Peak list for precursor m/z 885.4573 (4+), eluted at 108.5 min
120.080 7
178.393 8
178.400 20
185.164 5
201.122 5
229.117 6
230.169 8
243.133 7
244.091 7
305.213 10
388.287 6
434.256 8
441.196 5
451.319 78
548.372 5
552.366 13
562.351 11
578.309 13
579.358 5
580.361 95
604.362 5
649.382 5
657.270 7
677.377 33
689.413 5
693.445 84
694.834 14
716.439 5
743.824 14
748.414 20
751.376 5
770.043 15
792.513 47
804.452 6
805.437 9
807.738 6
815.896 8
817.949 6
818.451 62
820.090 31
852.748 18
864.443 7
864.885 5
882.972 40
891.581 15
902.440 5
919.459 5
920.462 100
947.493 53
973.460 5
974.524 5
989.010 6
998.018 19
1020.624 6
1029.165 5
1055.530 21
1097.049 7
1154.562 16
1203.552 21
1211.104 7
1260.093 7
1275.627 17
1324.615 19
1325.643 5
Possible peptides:
  [TMTpro]-ESGVAGDPWK[TMTpro]EETDT[Phospho]DLEVVLEK[TMTpro] (confidence 80%)
  [TMTpro]-ESGVAGDPWK[TMTpro]EET[Phospho]DTDLEVVLEK[TMTpro] (confidence 20%)
Protein: Lysine-rich nucleolar protein 1 (KNOP1, Q1ED39); Location: 296-318; Organism: Homo sapiens; Measured neutral mass: 3537.800 Da
Peak labels (first sequence): 201.12 [int DL-CO] | 229.12 [int DL] | 243.13 [int LE] | 244.09 [int AGD] | 305.21 [cleaved tag] | 434.26 [b1] | 451.32 [y1] | 562.35 [y2-H2O] | 578.31 [b3] | 580.36 [y2] | 649.38 [a4] | 677.38 [b4] | 693.45 [y3] | 716.44 [int PWK[TMTpro]] | 748.41 [b5] | 792.51 [y4] | 805.44 [b6] | 818.45 [b10++] | 882.97 [b11++] | 891.58 [y5] | 920.46 [b7] | 947.49 [b12++] | 974.52 [int PWK[TMTpro]EE] | 989.01 [b13-H2O++] | 998.02 [b13++] | 1020.62 [y6] | 1055.53 [b14++] | 1097.05 [b15-H3PO4++] | 1154.56 [b16-H3PO4++] | 1203.55 [b16++] | 1211.10 [b17-H3PO4++] | 1260.09 [b17++] | 1275.63 [b18-H3PO4++] | 1324.62 [b18++]

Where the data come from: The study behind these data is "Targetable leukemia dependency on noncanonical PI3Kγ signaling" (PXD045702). Species of origin: Homo sapiens. Sample conditions: extract: phosphopeptide enrichment (Fe-NTA). The enzyme used for digestion was trypsin. Acquisition details: instrument Orbitrap Fusion Lumos, fragmentation HCD.